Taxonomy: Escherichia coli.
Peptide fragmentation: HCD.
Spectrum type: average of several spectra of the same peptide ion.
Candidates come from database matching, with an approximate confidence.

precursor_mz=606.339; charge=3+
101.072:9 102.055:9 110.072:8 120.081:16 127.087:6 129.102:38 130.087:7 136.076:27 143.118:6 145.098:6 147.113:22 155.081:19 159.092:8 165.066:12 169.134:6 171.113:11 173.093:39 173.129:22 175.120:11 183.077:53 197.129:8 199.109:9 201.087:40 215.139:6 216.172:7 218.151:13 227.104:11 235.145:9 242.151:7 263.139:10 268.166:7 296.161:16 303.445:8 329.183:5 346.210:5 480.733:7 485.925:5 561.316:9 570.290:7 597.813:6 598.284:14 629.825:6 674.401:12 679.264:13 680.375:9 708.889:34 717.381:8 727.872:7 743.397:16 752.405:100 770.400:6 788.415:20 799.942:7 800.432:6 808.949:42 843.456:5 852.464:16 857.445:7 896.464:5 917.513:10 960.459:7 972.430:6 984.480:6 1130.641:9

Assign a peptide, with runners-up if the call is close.
A[Trimethyl]SLSGTQTIKAELEQAK
How sure: very strong

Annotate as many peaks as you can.
ion	m/z
y14++	752.405
y15++	808.949
y1-H2O	129.102
y13++	708.889
y1	147.113
a2	173.129
b8	788.415
y16++	852.464
y14-H2O++	743.397
y2	218.151
immonium Q	101.072
y10	1130.641
immonium E	102.055
y12++	680.375
y6	717.381
y1-NH3	130.087
y15-H2O++	799.942
b15++	800.432
b8-H2O	770.400
y3	346.210
y3-NH3	329.183
y16-H2O++	843.456

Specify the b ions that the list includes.
b8 and b15.

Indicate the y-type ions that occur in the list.
y1, y2, y3, y6, y10, y12, y13, y14, y15 and y16.

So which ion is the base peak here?
The peak at m/z 752.405 comes from y14++, that is, the last 14 residues (SGTQTIKAELEQAK), charge 2+.

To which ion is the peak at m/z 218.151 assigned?
What appears at m/z 218.151 is y2, namely the last 2 residues (AK), charge 1+.